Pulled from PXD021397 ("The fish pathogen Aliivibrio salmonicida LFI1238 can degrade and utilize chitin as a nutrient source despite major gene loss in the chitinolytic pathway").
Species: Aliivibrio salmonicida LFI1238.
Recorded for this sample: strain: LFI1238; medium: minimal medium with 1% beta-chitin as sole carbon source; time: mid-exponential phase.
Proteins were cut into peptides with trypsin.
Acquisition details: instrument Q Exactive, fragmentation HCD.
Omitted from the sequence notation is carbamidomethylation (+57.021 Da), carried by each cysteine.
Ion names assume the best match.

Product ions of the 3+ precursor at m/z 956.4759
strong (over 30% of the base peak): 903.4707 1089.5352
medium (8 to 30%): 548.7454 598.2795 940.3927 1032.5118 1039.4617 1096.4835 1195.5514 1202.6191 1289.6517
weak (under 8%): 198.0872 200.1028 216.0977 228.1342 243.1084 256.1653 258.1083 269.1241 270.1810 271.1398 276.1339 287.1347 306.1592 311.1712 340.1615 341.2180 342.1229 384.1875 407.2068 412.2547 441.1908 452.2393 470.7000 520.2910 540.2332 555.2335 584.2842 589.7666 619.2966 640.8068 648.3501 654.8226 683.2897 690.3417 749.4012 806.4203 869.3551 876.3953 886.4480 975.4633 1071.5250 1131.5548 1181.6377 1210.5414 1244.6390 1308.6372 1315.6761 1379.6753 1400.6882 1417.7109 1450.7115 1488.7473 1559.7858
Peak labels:
y2	306.1592
y3	407.2068
y4	520.2910
y5	648.3501
y6	749.4012
y7	806.4203
y8	903.4707
y8^2+	452.2393
y9	1032.5118
y10	1089.5352
y11	1202.6191
y12	1289.6517
y13	1417.7109
y14	1488.7473
y15	1559.7858
b3	342.1229
b4	441.1908
b5	555.2335
b6	683.2897
b8	869.3551
b9	940.3927
b9^2+	470.7000
b10	1039.4617
b11	1096.4835
b11^2+	548.7454
b12	1195.5514
b12^2+	598.2795
b13	1308.6372
b13^2+	654.8226
b14	1379.6753
b14^2+	690.3417
b15	1450.7115
y8-17	886.4480
y10-18	1071.5250
y13-17	1400.6882
b6-64	619.2966
b9-64	876.3953
b10-64	975.4633
b11-17^2+	540.2332
b12-64	1131.5548
b12-17^2+	589.7666
b13-64	1244.6390
b14-64	1315.6761
QS-18 internal	198.0872
AQ internal	200.1028
QS internal	216.0977
AVG internal	228.1342
NQ internal	243.1084
VGV internal	256.1653
GEA internal	258.1083
AQS-18 internal	269.1241
GVI internal	270.1810
AAQ internal	271.1398
AQS internal	287.1347
GVIA internal	341.2180
PGTQ internal	384.1875
Suggested sequence: GHM(+15.99)VNQGEAVGVIAAQSIGEPGTQLTMR (confident, 99%)
Chemical formula: C119H199N37O41S2
Theoretical neutral mass: 2866.4066 Da
Precursor error: -0.2 ppm
Matched intensity: 95%
Bonds covered: 23 of 27
Protein match: DNA-directed RNA polymerase subunit beta' (rpoC, B6ENR2)
Neutral mass: 2866.406 Da